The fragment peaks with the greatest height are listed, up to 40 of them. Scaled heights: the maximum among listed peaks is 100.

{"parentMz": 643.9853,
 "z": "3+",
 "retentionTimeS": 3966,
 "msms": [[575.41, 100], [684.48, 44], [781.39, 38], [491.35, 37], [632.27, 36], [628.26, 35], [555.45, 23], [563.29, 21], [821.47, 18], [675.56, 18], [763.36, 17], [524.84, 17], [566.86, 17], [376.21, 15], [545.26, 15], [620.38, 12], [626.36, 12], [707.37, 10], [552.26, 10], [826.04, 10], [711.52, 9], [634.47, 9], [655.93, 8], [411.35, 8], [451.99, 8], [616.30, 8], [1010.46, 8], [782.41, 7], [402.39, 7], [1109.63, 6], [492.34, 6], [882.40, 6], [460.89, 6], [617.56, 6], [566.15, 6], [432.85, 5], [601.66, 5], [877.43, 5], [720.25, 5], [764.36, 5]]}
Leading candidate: TC[Carbamidomethyl]TTVAFTQVNSEDK[TMT6plex]
Confidence in the match: confident
Mass error: -0.6 ppm | Explained intensity: 75% | Bonds covered: 9 of 14 | Organism: Homo sapiens | Order taken from the database: T1-V5, A6-F7
Annotated peaks: 376.21 is y1; 491.35 is y2; 620.38 is y3; 707.37 is y4; 821.47 is y5; 411.35 is y5^2; 460.89 is y6^2; 524.84 is y7^2; 575.41 is y8^2; 684.48 is y10^2; 563.29 is b5; 781.39 is b7; 882.40 is b8; 1010.46 is b9; 1109.63 is b10; 555.45 is b10^2; 655.93 is b12^2; 675.56 is y10-H2O^2; 826.04 is y13-H2O^2; 545.26 is b5-H2O; 616.30 is b6-H2O; 763.36 is b7-H2O; 432.85 is b8-H2O^2; 711.52 is b13-H2O^2; 492.34 is y2 isotope; 764.36 is b7-H2O isotope; 782.41 is b7 isotope

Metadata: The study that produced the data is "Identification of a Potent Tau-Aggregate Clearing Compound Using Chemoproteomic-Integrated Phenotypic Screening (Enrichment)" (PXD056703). The sample material stems from Homo sapiens. Recorded for this sample: strain: SH-SY5Y; material: cell lysate; extract: streptavidin enrichment of probe-labelled proteins. The proteins had been digested by trypsin. Run on Orbitrap Fusion Lumos, fragmented with CID. Low-resolution MS/MS; allow 0.5 m/z on fragment masses.